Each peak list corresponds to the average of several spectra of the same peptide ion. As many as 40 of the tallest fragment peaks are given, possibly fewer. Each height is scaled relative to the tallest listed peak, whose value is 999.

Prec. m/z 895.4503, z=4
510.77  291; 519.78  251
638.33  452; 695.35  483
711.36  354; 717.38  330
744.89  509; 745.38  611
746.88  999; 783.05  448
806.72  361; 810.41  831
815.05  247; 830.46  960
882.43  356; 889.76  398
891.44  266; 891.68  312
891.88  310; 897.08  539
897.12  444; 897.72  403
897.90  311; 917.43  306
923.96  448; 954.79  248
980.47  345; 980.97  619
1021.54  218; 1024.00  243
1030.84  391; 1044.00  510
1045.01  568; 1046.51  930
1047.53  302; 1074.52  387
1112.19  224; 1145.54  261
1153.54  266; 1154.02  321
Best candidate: RPVSTDAPITVHDVMPTGPDAPDEHIILDENVK
Confidence: 0.90
Modifications: none
Chemical formula: C155H248N42O53S
Bonds covered: 9 of 32
Stretches of unproven order: R1-T10, V11-D13, P16-D20, P22-I26, L28-D29, E30-K33
Interpreted peaks: 746.88 is y13++; 830.46 is y7+; 810.41 is b15++; 980.97 is y18++ isotope; 745.38 is b14++ isotope; 1044.00 is b20++; 744.89 is b14++; 695.35 is b13++; 1030.84 is b29+++; 711.36 is y12++; 980.47 is y18++; 717.38 is y6+; 510.77 is b10-H2O++; 519.78 is b10++; 954.79 is b27+++

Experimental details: Sample species: Zea mays. The peptide ions were fragmented by CID.